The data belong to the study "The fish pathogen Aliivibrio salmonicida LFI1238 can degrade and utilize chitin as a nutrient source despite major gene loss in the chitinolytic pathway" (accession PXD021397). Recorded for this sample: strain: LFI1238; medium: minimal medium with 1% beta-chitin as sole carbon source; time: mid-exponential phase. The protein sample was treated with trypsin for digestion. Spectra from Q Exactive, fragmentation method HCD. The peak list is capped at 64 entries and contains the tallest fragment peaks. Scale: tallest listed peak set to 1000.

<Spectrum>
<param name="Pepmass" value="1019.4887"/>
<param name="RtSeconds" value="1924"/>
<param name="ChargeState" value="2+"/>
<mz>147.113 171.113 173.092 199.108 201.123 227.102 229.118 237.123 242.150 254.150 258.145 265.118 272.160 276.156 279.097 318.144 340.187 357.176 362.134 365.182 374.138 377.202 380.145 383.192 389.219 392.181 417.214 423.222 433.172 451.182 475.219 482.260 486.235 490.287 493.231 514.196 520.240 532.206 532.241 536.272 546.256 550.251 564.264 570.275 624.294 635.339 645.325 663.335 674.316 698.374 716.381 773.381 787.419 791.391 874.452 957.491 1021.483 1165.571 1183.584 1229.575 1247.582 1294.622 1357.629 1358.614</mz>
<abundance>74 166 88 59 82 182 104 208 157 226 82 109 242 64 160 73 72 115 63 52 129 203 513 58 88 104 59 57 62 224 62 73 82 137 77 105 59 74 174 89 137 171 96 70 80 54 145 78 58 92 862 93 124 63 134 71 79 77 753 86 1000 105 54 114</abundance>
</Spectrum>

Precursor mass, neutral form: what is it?
Applying (m/z − 1.00728) × 2 yields 2036.963 Da.

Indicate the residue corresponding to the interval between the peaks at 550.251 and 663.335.
Difference 113.084, in line with leucine or isoleucine (L/I) (residue mass 113.084).

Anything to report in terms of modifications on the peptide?
Yes, oxidation on M10.

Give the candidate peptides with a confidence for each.
VATYDLQPEM(ox)SAPELTEK
Match confidence: 0.99

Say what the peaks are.
147.113 is y1 | 171.113 is b2 | 173.092 is int. AT | 199.108 is int. PE-CO | 201.123 is int. DL-CO | 227.102 is int. PE | 229.118 is int. DL | 237.123 is int. TY-CO | 242.150 is int. LQ | 254.150 is b3-H2O | 258.145 is y2-H2O | 265.118 is int. TY | 272.160 is b3 | 276.156 is y2 | 279.097 is int. YD | 340.187 is int. PEL | 357.176 is int. DLQ | 362.134 is int. TYD-H2O | 374.138 is int. PEM(ox) | 377.202 is y3 | 380.145 is int. TYD | 392.181 is int. YDL | 417.214 is b4-H2O | 451.182 is int. ATYD | 490.287 is y4 | 493.231 is int. TYDL | 520.240 is int. YDLQ | 532.206 is int. PEM(ox)SA | 532.241 is b5-H2O | 550.251 is b5 | 570.275 is int. PELTE | 624.294 is y11 2+ | 635.339 is a6 | 645.325 is b6-H2O | 663.335 is b6 | 698.374 is y6-H2O | 716.381 is y6 | 773.381 is b7-H2O | 787.419 is y7 | 791.391 is b7 | 874.452 is y8 | 957.491 is y9-CH4SO | 1021.483 is y9 | 1183.584 is y11-CH4SO | 1229.575 is y11-H2O | 1247.582 is y11 | 1357.629 is y12-H2O | 1358.614 is y12-NH3